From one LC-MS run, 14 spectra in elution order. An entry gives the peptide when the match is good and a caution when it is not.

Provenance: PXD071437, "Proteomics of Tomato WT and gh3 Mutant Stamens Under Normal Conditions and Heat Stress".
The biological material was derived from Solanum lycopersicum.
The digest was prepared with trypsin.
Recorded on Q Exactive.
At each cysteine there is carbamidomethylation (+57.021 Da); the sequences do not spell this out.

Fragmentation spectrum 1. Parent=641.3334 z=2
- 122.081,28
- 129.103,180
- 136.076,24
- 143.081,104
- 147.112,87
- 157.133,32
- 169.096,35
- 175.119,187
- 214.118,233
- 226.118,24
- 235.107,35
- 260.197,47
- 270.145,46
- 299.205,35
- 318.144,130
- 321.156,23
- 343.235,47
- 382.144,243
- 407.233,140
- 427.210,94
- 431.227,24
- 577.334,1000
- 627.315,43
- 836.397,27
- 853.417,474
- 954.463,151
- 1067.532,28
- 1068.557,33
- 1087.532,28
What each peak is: y1+ +R 175.119; y5+ 627.315; y7+ +PE 853.417; y7++ 427.210; y8+ +T 954.463; y9+ +L 1067.532; b2+ +AA 143.081; b3+ +A 214.118; y7-NH3+ 836.397
Sequence: AAALTPESHLDR as its M+1 isotope, probability 99%
Molecular formula: C54H89N17O19 | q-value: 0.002

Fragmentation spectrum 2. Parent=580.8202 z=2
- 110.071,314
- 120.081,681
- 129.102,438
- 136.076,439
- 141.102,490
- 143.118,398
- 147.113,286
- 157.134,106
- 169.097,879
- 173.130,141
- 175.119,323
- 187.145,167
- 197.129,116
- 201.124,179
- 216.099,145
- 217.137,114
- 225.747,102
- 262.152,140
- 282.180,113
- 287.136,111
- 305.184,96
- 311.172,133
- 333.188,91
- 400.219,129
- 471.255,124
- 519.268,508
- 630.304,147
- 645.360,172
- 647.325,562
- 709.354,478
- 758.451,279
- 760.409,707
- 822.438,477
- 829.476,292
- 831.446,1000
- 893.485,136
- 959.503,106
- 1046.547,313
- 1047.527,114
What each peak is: y1+ +R 175.119; y2+ +S 262.152; y3+ +A 333.188; y4+ +W 519.268; y5+ +Q 647.325; y6+ +L 760.409; y7+ +A 831.446; y8+ +Q 959.503; y9+ +S 1046.547; b2+ +LS 201.124; b4+ +QA 400.219; y5-NH3+ 630.304; y8-H2O++ 471.255; b3-H2O+ 311.172; a2+ 173.130; int(SQA) 287.136
Sequence: LSQALQWASR as its M+1 isotope, probability 90%
Molecular formula: C51H82N16O15 | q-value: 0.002

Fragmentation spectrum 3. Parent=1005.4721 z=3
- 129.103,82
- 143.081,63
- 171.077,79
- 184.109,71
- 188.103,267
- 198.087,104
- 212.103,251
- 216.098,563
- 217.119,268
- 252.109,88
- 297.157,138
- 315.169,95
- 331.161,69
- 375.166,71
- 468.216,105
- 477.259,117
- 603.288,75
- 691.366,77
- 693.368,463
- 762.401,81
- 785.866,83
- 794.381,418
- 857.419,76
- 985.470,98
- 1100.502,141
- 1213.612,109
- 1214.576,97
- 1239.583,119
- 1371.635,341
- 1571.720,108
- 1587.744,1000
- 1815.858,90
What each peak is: y2+ +PT 217.119; y3+ +N 331.161; y4+ +H 468.216; y6+ +PK 693.368; y8+ +EY 985.470; y9+ +D 1100.502; y13+ 1587.744; y13++ 794.381; b2+ +NT 216.098; b3+ +V 315.169; y13-NH3++ 785.866; b2-H2O+ 198.087; b3-H2O+ 297.157; a2+ 188.103; int(AA) 143.081; int(PN-CO) 184.109; int(PN) 212.103; int(HN) 252.109; int(PNY) 375.166; int(PKHN) 477.259
Sequence: NTVGGANNDNAATGGIPNYLDEYPKHNPT, probability 90%
Molecular formula: C128H192N38O47 | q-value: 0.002

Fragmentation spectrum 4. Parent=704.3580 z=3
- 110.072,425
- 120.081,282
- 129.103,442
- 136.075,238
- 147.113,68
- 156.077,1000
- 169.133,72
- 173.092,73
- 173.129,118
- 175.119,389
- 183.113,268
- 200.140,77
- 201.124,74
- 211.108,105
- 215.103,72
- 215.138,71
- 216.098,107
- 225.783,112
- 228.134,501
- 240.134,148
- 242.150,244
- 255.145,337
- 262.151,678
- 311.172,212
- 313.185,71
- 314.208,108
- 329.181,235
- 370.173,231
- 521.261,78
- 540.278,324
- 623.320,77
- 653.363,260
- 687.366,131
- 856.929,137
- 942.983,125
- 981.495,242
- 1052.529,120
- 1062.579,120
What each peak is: y1+ +H 156.077; y2+ +V 255.145; y3+ +D 370.173; y5+ +GI 540.278; y6+ +I 653.363; y9+ +EAQ 981.495; y10+ +A 1052.529; b2+ +LN 228.134; b3+ +T 329.181; b2-NH3+ 211.108; b3-H2O+ 311.172; b10-H2O++ 521.261; a2+ 200.140; int(TA) 173.092; int(DV) 215.103; int(NT) 216.098; int(QI) 242.150; int(AQI) 313.185; imm. H 110.072
Sequence: LNTASTDVEKAEAQIGIDVH, probability 90%
Molecular formula: C89H147N25O34 | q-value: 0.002

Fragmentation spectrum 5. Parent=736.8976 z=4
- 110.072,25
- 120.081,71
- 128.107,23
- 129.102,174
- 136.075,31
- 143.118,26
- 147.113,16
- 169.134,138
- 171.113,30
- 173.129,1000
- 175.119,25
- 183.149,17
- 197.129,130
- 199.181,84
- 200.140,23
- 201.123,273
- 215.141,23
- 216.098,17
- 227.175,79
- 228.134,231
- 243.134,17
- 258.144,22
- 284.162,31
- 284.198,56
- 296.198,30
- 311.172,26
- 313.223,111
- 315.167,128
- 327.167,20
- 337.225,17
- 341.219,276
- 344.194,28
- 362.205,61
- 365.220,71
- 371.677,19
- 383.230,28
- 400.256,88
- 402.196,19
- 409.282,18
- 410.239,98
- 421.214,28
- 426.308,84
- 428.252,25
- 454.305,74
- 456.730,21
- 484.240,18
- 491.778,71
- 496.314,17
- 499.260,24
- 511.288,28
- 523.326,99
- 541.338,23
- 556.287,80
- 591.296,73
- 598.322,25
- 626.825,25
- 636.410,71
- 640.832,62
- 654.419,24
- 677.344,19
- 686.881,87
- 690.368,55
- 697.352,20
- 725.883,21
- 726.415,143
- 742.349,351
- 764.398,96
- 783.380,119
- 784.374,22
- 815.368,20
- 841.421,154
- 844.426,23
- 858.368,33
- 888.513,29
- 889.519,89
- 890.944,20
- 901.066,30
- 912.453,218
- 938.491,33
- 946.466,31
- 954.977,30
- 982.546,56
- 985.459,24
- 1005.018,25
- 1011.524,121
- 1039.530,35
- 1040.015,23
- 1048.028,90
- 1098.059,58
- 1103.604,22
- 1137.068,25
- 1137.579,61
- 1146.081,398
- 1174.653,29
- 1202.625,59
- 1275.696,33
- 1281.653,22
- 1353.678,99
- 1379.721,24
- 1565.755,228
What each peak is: y1+ +K 147.113; y4+ +SAG 362.205; y5+ +H 499.260; y6+ +G 556.287; y8+ +GE 742.349; y8++ 371.677; y9+ +V 841.421; y9++ 421.214; y10+ +A 912.453; y10++ 456.730; y11+ +V 1011.524; y15+ 1353.678; y15++ 677.344; y17+ +PN[+0.9840] 1565.755; y17++ 783.380; y19++ +SK 890.944; y20++ +Q 954.977; y22++ +SV 1048.028; y24++ +PV 1146.081; y24+++ 764.398; y25++ +L 1202.625; b2+ +TV 201.123; b3+ +G 258.144; b4+ +G 315.167; b5+ +I 428.252; b6+ +L 541.338; b7+ +L 654.419; y1-H2O+ 129.102; y4-H2O+ 344.194; y20-NH3++ 946.466; y22-NH3++ 1039.530; y24-H2O++ 1137.068; y24-NH3++ 1137.579; b5-H2O+ 410.239; b6-H2O+ 523.326; b7-H2O+ 636.410; a2+ 173.129; a5+ 400.256; int(GI-CO) 143.118; int(PV-CO) 169.134; int(GI) 171.113; int(PV) 197.129; int(IL-CO) 199.181; int(VQ-CO) 200.140; int(QS) 216.098; int(IL) 227.175; int(VQ) 228.134; int(PVS) 284.162; int(GIL) 284.198; int(GGIL) 341.219; int(PVSV) 383.230; int(SVQS) 402.196; int(PVSVQ) 511.288; int(PVSVQS) 598.322; imm. H 110.072
Sequence: TVGGILLPVSVQSKPN[+0.9840]GGEVVAVGEGHSAGK, probability 98%
Molecular formula: C128H214N36O43 | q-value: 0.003

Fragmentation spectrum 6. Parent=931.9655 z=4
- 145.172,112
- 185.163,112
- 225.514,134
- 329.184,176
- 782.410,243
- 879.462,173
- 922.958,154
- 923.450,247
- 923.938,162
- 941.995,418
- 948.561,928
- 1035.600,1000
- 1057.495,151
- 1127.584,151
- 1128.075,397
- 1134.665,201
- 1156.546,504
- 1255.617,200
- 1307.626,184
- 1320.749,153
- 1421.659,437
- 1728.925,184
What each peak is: y9+ 948.561; y10+ +S 1035.600; y11+ +V 1134.665; y12+ +W 1320.749; y14++ +DQ 782.410; y17++ +GVY 941.995; y22++ 1127.584; b10+ 1057.495; b11+ +V 1156.546; b12+ +V 1255.617
Sequence: GSLSEPQDKDVVSEGSGAVGVYDQWVSPPISGPRPK, probability 90%
Molecular formula: C163H254N44O56 | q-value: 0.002

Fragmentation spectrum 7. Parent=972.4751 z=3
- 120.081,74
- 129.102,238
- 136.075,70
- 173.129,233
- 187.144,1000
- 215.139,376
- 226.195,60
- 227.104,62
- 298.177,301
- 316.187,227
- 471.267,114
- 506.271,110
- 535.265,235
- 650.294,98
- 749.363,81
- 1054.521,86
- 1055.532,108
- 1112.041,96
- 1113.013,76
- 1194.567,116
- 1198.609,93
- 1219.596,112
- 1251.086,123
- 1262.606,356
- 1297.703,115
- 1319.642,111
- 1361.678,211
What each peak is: y5+ 535.265; y6+ +D 650.294; y7+ +V 749.363; y12+ 1262.606; y13+ +V 1361.678; y20++ 1054.521; y21++ +D 1112.041; b2+ +TI 215.139; b3+ +T 316.187; y5-CH4SO+ 471.267; y12-CH4SO+ 1198.609; b3-H2O+ 298.177; a2+ 187.144; imm. F 120.081; imm. Y 136.075
Sequence: TITVNYDGFAEDVKVGDDLLVDGGM[+15.9949]VR as its M+1 isotope, probability 45%; alternatively TITVN[+0.9840]YDGFAEDVKVGDDLLVDGGM[+15.9949]VR, probability 40%
The 1 Da shift has two readings: isotope or deamidation.

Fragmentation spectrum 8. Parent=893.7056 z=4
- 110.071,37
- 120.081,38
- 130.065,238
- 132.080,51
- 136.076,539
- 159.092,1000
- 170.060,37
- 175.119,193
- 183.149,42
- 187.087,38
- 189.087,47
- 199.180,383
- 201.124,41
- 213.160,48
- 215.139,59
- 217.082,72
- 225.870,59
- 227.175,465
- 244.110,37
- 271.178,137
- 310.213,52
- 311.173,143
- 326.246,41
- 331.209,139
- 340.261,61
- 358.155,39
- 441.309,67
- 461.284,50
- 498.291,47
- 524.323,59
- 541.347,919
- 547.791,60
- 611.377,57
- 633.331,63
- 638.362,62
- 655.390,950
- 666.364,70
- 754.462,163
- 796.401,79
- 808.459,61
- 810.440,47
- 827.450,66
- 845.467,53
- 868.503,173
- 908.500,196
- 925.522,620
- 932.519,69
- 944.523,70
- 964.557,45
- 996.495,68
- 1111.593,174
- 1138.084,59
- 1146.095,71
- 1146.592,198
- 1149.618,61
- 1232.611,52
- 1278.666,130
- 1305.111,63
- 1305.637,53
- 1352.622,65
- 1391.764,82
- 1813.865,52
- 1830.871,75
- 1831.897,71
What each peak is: y1+ +R 175.119; y3+ +GV 331.209; y5+ +PI 541.347; y5++ 271.178; y6+ +N 655.390; y7+ +V 754.462; y8+ +N 868.503; y9+ +G 925.522; y10+ +W 1111.593; y16+ 1830.871; y20++ 1146.095; b2+ +IL 227.175; b3+ +L 340.261; b4+ +T 441.309; b8+ 845.467; b9+ +V 944.523; y5-NH3+ 524.323; y6-NH3+ 638.362; y9-NH3+ 908.500; y10-NH3++ 547.791; y16-NH3+ 1813.865; y23-NH3++ 1305.111; b6-H2O+ 611.377; b8-H2O+ 827.450; b11-H2O+ 1146.592; a2+ 199.180; int(TS) 189.087; int(LT) 215.139; int(SE) 217.082; int(WG) 244.110; int(VNP) 311.173; int(PLIH) 461.284; imm. H 110.071; imm. Y 136.076; imm. W 159.092
Sequence: ILLTSTSEVYGDPLIHPQDESYWGNVNPIGVR as its M+2 isotope, probability 90%
Molecular formula: C161H245N41O51

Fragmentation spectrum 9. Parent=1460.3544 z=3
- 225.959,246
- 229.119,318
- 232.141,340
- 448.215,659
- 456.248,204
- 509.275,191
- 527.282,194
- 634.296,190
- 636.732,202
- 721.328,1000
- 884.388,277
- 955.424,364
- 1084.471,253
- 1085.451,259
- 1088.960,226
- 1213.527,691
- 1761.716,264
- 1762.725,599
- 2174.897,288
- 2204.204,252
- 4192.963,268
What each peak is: y2+ +GR 232.141; y4+ +SE 448.215; y5+ +W 634.296; y6+ +S 721.328; y7+ +Y 884.388; y8+ +A 955.424; y9+ +E 1084.471; y10+ +E 1213.527; y15+ 1761.716; y19+ 2174.897; b2+ +EV 229.119; b4+ +VQ 456.248; b5+ +A 527.282; b5-H2O+ 509.275; y15+ isotope 1762.725
Sequence: EVVQAMATFNEKPIIFALSNPTSQSECTAEEAYSWSEGR as its M+1 isotope, probability 85%
Molecular formula: C190H289N49O66S2 | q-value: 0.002

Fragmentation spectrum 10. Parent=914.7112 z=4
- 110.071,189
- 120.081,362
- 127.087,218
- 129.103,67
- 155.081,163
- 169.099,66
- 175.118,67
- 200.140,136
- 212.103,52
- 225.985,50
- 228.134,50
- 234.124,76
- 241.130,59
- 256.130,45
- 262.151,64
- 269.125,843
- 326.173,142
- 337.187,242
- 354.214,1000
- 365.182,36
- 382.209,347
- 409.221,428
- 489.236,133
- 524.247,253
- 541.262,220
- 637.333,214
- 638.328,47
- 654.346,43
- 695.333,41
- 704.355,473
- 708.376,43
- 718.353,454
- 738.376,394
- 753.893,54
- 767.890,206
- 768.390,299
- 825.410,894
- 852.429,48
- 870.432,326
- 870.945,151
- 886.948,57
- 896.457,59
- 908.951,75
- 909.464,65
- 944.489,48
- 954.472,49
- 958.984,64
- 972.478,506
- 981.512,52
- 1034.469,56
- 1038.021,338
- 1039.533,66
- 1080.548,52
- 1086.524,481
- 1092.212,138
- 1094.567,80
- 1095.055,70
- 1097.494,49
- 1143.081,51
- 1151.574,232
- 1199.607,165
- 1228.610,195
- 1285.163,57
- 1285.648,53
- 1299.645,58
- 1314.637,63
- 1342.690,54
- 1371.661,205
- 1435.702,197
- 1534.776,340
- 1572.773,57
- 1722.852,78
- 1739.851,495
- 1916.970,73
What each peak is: y1+ +R 175.118; y2+ +S 262.151; y3+ +F 409.221; y4+ +D 524.247; y5+ +L 637.333; y6+ +T 738.376; y7+ +S 825.410; y8+ +F 972.478; y9+ +N 1086.524; y10+ +L 1199.607; y11+ +D 1314.637; y12+ +G 1371.661; y16+ 1739.851; b2+ +GP 155.081; b3+ +N 269.125; b4+ +I 382.209; b8+ 870.432; b17++ 908.951; b24++ 1228.610; b25++ +L 1285.163; y8-H2O+ 954.472; y16-NH3+ 1722.852; b4-NH3+ 365.182; b8-H2O+ 852.429; a2+ 127.087; a3+ 241.130; a4+ 354.214; int(PA) 169.099; int(NI-CO) 200.140; int(PN) 212.103; int(NI) 228.134; int(PAS) 256.130; int(IPD) 326.173; int(PDLY) 489.236; int(PASLGD) 541.262; imm. H 110.071; imm. F 120.081
Sequence: GPNIPDLYLSHNSLTGHVPASLGDLNFSTLDFSR as its M+1 isotope, probability 95%
Molecular formula: C163H248N44O52 | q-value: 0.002

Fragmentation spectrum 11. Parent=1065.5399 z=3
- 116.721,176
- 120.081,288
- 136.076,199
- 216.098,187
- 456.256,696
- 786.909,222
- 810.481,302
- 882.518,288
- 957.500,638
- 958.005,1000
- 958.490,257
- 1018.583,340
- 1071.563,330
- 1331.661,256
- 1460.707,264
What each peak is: y4+ 456.256; y8+ 810.481; y10+ +HA 1018.583; y14++ 786.909; y19++ 957.500; b2+ +SQ 216.098; imm. F 120.081; imm. Y 136.076; y19++ isotope 958.005
Sequence: SQGFEIDYLNIGGGLGIDYYHAGAILPSPR as its M+1 isotope, probability 55%

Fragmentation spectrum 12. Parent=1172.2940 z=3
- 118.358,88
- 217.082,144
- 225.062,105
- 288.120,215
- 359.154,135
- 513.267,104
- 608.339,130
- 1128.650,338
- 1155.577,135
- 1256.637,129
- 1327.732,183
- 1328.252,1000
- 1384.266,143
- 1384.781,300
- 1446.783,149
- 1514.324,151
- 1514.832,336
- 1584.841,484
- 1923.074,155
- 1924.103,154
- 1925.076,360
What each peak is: y10+ 1128.650; y14+ 1584.841; y17+ +PLK 1923.074; y24++ 1327.732; y25++ +I 1384.266; b2+ +SE 217.082; b3+ +A 288.120; b4+ +A 359.154
Sequence: SEAAQCVIPVSAIYTPLKPFPDTPTLPYAPLR as its M+2 isotope, probability 90%
Molecular formula: C163H254N38O46S

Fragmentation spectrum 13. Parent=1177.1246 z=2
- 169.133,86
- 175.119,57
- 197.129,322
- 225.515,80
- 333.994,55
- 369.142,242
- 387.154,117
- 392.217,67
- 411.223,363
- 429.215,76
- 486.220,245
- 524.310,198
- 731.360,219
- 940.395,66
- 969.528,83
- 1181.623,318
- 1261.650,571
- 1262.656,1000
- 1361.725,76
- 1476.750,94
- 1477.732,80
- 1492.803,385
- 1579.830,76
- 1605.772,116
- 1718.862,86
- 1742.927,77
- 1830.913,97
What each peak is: y4+ 392.217; y9+ 969.528; y11+ +PD 1181.623; y14+ +PIT 1492.803; y15+ +S 1579.830; y16+ +Y 1742.927; b2+ +PV 197.129; b4+ +VD 411.223; b5+ +L 524.310; b17-H2O+ 1830.913; a2+ 169.133
Sequence: PVVDLSYSPITPDGFFLISASK, probability 90%
Molecular formula: C111H169N23O33 | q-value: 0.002

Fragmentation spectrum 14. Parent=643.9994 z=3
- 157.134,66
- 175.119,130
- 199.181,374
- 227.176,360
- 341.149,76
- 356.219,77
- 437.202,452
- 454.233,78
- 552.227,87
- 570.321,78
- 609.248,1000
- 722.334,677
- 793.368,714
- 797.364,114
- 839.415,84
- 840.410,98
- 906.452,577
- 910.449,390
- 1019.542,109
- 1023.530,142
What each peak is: y1+ +R 175.119; y3+ +MM 437.202; y4+ +D 552.227; y5+ +G 609.248; y6+ +I 722.334; y7+ +A 793.368; y8+ +L 906.452; y9+ +I 1019.542; b2+ +LL 227.176; b3+ +E 356.219; b5+ +VD 570.321; b8+ +PDG 839.415; b9+ +A 910.449; b10+ +I 1023.530; a2+ 199.181; int(PDGAI) 454.233; b8+ isotope 840.410
Sequence: LLEVDPDGAILAIGDMMR as its M+1 isotope, probability 99%
Molecular formula: C83H141N21O27S2 | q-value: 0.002